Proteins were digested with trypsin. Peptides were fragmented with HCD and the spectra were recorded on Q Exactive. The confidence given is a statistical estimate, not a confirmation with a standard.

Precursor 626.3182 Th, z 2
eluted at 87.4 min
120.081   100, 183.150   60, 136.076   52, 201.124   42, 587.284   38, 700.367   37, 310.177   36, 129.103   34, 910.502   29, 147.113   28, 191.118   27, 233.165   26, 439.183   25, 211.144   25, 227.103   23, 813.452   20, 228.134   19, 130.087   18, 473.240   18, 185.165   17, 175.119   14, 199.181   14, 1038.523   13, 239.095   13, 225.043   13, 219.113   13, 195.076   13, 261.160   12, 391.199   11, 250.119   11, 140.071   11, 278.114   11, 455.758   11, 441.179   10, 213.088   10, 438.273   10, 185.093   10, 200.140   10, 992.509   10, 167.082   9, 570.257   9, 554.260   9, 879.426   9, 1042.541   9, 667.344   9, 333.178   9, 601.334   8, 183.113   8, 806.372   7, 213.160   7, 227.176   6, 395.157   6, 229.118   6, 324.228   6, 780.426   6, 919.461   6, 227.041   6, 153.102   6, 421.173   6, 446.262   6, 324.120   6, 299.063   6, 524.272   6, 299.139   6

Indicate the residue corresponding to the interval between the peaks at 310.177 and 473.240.
The peaks are 163.063 apart, matching tyrosine (Y) with residue mass 163.063.

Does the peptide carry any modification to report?
Yes, the following: cyclisation to pyroglutamate on the N-terminus.

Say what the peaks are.
y1 +K = 147.113, y2 +Y = 310.177, y3 +Y = 473.240, y4 +N = 587.284, y5 +I = 700.367, y6 +L = 813.452, y7 +P = 910.502, y7^2 = 455.758, b2 +(pyro)-QT = 213.088, b4 +EP = 439.183, y1-H2O = 129.103, y1-NH3 = 130.087, y4-NH3 = 570.257, b2-H2O = 195.076, b3-H2O = 324.120, b4-H2O = 421.173, a2 = 185.093, internal PLI = 324.228, internal INY = 391.199, internal PLIN = 438.273, internal NYY = 441.179, internal INYY = 554.260, internal PLINY = 601.334, immonium Y = 136.076

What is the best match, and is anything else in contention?
* (pyro)-QTEPLINYYK [confident]